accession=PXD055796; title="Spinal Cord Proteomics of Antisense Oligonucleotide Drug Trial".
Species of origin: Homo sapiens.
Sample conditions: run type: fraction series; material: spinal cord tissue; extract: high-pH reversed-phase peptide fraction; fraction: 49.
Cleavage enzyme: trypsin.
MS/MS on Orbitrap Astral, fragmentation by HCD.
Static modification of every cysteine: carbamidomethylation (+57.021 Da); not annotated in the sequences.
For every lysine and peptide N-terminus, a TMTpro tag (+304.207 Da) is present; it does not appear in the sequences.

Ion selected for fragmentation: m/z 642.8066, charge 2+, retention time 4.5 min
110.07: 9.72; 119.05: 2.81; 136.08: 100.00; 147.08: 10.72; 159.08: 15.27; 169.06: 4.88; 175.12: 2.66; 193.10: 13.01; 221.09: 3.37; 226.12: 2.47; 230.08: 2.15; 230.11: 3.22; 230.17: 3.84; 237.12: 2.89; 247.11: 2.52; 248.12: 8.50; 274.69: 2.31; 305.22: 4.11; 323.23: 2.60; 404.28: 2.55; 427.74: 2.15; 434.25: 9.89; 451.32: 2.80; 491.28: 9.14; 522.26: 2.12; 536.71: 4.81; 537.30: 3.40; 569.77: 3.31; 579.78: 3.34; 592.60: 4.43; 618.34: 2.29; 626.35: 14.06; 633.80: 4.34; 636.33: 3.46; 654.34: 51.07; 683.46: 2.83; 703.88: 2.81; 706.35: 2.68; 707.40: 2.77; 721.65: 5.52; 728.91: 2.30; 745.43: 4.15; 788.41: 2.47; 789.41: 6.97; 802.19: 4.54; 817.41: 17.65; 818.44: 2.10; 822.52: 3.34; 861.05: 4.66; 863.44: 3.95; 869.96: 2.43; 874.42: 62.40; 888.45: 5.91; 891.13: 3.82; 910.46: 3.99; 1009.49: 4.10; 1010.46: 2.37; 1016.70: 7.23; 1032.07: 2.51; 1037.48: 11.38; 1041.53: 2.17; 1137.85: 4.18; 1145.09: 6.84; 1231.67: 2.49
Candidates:
#1 EGYYGYTGA | 99%
Modifications: only the fixed ones
Molecular formula: C53[13C]7H82N10[15N]2O19
Monoisotopic mass: 1283.5995 Da
Mass error: -0.6 ppm
Explained intensity: 69%
Protein match: Serotransferrin (TF, P02787)
Position in protein: 531-539
Protein's organism: Homo sapiens
Precursor neutral mass: 1283.599 Da
Order not shown by the fragments: G8-A9
Annotation: 136.08 -> immonium Y; 147.08 -> y2; 159.08 -> internal-TG; 193.10 -> internal-GY-CO; 221.09 -> internal-GY; 230.11 -> y3-H2O; 248.12 -> y3; 305.22 -> cleaved tag; 434.25 -> b1; 491.28 -> b2; 626.35 -> a3; 633.80 -> parent-H2O 2+; 636.33 -> b3-H2O; 654.34 -> b3; 789.41 -> a4; 817.41 -> b4; 874.42 -> b5; 1009.49 -> a6; 1037.48 -> b6